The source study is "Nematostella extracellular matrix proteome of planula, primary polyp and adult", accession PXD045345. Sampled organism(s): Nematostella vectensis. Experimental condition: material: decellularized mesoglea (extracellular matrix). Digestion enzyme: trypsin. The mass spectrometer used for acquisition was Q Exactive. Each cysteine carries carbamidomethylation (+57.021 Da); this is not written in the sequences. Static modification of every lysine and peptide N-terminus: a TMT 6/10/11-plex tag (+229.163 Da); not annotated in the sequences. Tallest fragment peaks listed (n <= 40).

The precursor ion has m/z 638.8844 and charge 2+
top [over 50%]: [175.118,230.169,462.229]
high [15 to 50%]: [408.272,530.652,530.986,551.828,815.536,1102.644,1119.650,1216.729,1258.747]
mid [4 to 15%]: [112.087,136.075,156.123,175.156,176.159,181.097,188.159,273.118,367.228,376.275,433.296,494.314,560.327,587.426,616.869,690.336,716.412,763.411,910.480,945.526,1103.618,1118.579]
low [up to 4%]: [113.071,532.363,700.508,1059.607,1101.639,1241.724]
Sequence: KLDTADR
Reliability: 98%
Lower-ranked matches: none in contention
PTMs: only the fixed ones
Formula: C49[13C]8H99N13[15N]2O17
Calculated monoisotopic mass: 1275.7552 Da
Mass error: -0.8 ppm
Protein match: EGF-like domain-containing protein (NEMVEDRAFT_v1g197208, A7RHH9)
Organism: Nematostella vectensis
Assigned peaks:
ion	m/z
y1	175.12
y4	462.23
y6	690.34
b1	587.43
b2	700.51
b3	815.54
b5++	494.31
b6	1102.64
b6++	551.83
y2-NH3	273.12
R-NH3 immonium	112.09
whole tag	230.17